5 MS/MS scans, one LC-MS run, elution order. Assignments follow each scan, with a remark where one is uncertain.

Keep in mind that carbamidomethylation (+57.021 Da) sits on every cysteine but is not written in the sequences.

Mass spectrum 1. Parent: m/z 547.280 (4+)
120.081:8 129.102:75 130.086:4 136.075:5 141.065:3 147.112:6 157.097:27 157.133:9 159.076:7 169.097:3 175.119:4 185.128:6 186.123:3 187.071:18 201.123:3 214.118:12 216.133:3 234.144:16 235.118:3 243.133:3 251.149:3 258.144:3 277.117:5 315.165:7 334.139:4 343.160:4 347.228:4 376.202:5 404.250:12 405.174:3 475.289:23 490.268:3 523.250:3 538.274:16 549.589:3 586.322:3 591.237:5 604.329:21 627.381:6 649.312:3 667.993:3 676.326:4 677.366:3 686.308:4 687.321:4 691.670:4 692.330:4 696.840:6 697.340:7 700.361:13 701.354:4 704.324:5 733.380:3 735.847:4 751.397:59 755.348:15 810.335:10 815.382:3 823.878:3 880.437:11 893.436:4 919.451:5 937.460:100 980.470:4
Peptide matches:
#1 LALQLHPDRNPDDPQAQEK isolated at M+1: 0.90
Modifications: none
Formula: C93H149N29O32
Observed mass: 2185.091 Da (M+1 peak)
Marked peaks:
- y1-H2O, 129.102
- y13 2+, 755.348
- y6, 700.361
- a2, 157.133
- y1, 147.112
- b2, 185.128
- y1-NH3, 130.086
- y2-H2O, 258.144
- y14 2+, 823.878
- y14 3+, 549.589
- y7, 815.382
- y11 2+, 649.312

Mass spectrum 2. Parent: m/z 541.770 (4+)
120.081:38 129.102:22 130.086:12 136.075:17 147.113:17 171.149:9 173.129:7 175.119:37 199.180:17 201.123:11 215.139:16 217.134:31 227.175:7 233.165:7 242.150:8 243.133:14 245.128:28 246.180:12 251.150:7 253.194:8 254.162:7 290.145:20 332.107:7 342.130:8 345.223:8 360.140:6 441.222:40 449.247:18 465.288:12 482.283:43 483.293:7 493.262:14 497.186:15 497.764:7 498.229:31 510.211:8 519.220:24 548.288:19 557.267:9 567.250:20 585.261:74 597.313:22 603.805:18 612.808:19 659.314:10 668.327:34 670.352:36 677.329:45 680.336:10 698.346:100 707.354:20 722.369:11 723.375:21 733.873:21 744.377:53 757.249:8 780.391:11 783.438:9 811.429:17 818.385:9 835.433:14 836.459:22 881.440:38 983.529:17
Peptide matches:
#1 RPEN[Deamidated]SLLEETLHFDHAVR: 0.99
Modifications: deamidation on N4
Formula: C94H146N28O31
Observed mass: 2163.051 Da
Marked peaks:
- b6, 698.346
- b5, 585.261
- y6, 744.377
- y11 2+, 677.329
- y4, 482.283
- y7 2+, 441.222
- y7, 881.440
- immonium F, 120.081
- y1, 175.119
- a6, 670.352
- y11-H2O 2+, 668.327
- b4, 498.229
- y5, 597.313
- y12 2+, 733.873
- b5-H2O, 567.250
- y10 2+, 612.808
- y9 2+, 548.288
- y10-H2O 2+, 603.805
- b7, 811.429
- internal LL-CO, 199.180
- internal TL, 215.139
- internal LE, 243.133
- internal SL, 201.123
- b6-H2O, 680.336
- a7, 783.438
- a5, 557.267
- y3, 345.223
- internal PEN[Deamidated], 342.130
- internal LL, 227.175
- y8 2+, 497.764
- internal EN[Deamidated]S, 332.107
- b2, 254.162
- internal SL-CO, 173.129
- internal LH, 251.150
- internal EET, 360.140

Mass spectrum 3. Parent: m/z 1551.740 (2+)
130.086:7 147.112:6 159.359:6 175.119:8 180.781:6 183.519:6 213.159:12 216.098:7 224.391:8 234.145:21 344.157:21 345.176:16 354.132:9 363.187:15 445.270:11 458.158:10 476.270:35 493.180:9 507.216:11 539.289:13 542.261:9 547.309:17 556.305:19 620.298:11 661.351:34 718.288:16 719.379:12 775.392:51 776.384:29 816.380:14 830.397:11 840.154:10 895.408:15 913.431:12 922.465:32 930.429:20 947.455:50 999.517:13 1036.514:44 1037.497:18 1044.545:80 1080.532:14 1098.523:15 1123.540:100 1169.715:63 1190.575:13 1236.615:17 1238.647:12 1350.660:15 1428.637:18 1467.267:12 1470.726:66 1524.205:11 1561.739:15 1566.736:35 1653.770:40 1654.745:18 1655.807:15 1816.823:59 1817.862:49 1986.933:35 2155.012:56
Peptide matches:
#1 VITNQYNNPAGLYSSENISNFNNALESK isolated at M+1: 0.90
Modifications: none
Formula: C134H205N37O48
Observed mass: 3101.465 Da (M+1 peak)
Marked peaks:
- y10, 1123.540
- y16, 1816.823
- y20, 2155.012
- y7, 775.392
- b8, 947.455
- y9, 1036.514
- y15, 1653.770
- y4, 476.270
- y18, 1986.933
- y14, 1566.736
- y6, 661.351
- y8, 922.465
- y2, 234.145
- internal TNQ, 344.157
- b8-NH3, 930.429
- b5, 556.305
- y5, 547.309
- y11, 1236.615
- y3-H2O, 345.176
- y3, 363.187
- y12, 1350.660
- b10-NH3, 1098.523
- b7-NH3, 816.380
- b5-NH3, 539.289
- b2, 213.159
- b6, 719.379
- internal TNQY, 507.216
- internal TN, 216.098
- y1-NH3, 130.086
- y1, 147.112

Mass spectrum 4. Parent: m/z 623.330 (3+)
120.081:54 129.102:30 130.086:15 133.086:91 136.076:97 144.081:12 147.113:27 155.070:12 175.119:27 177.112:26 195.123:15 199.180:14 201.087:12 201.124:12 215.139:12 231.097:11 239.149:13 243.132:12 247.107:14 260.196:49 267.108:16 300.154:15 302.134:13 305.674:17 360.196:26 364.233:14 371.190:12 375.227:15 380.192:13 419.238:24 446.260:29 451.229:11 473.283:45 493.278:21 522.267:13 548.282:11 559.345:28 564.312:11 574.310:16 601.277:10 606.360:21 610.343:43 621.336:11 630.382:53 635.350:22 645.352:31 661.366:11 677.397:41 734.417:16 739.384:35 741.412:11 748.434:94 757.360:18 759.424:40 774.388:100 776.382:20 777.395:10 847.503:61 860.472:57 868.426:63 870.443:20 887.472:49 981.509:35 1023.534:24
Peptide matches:
#1 [Carbamyl]-RNLFAEIIEEHLANR: 0.99
Modifications: carbamylation on the N-terminus
Formula: C81H130N26O25
Observed mass: 1866.968 Da
Marked peaks:
- b6, 774.388
- y7, 868.426
- immonium F, 120.081
- b7, 887.472
- y4, 473.283
- y5, 610.343
- y8, 981.509
- y6, 739.384
- b5, 645.352
- y1, 175.119
- y3, 360.196
- b7-NH3, 870.443
- b6-NH3, 757.360
- y5 2+, 305.674
- b4, 574.310
- internal EHL, 380.192
- internal EHLA, 451.229
Looks chimeric with: LIHELAAVYTEAIADIK, charge 3, m/z 624.01; its peaks: y1 147.113, y2 260.196, b3 364.233, y4 446.260, b4 493.278, y5 559.345, b5 606.360, y6 630.382, b6 677.397, b7 748.434, y7 759.424, b8 847.503, y8 860.472, y9 1023.534

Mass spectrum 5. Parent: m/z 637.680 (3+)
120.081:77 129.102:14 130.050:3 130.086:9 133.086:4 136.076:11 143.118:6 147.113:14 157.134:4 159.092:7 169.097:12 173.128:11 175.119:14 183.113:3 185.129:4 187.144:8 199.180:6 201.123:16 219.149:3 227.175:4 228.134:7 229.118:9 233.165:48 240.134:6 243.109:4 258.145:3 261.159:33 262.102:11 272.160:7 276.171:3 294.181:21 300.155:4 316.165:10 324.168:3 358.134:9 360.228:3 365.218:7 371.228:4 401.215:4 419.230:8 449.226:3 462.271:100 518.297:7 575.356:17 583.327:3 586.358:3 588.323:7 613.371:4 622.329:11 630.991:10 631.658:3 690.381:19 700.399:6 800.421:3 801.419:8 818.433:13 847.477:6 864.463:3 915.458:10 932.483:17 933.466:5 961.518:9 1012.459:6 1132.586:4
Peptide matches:
#1 LFVTGLFSLNQDIPAFK isolated at M+1: 0.80
#2 LFVTGLFSLN[Deamidated]QDIPAFK: 0.10
Observed mass: 1910.018 Da (M+1 peak)
Marked peaks (best match):
- y4, 462.271
- immonium F, 120.081
- a2, 233.165
- b2, 261.159
- y2, 294.181
- y6, 690.381
- y5, 575.356
- y8, 932.483
- internal VT, 201.123
- y1-H2O, 129.102
- y1, 147.113
- y7, 818.433
- internal PA, 169.097
- internal VT-CO, 173.128
- internal PAF, 316.165
- y8-NH3, 915.458
- internal DI, 229.118
- internal NQD, 358.134
- y1-NH3, 130.086
- internal TGLF, 419.230
- y7-NH3, 801.419
- internal TGL, 272.160
- internal LN, 228.134
- y3, 365.218
- b5, 518.297
- internal VTG-H2O, 240.134
- b8-H2O, 847.477
- internal VTGL, 371.228
- b6-H2O, 613.371
- internal NQ, 243.109
- internal VTG, 258.145
- y2-H2O, 276.171
- y3 2+, 183.113
- b3, 360.228

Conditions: The origin of the sample is Homo sapiens. The digestion used trypsin. Tandem mass spectra were obtained by HCD.